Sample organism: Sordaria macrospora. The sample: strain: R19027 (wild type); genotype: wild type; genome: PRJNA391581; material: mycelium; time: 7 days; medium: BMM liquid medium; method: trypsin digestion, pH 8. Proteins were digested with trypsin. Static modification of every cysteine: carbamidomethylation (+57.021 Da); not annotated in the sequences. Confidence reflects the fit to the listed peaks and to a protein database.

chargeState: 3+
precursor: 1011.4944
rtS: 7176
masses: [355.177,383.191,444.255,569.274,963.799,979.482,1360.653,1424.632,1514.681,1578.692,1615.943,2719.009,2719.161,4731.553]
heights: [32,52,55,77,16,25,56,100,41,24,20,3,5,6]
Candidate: [Gln->pyro-Glu]-QGTIWVPTLATVESAAPQFM[Oxidation]EDCLAAVK
Confidence: about even, 60%
Other possibilities: another sequence or form (about even, 40%)
Interpreted peaks: 383.191 b4, 569.274 b5, 1360.653 y12-CH4SO, 1424.632 y12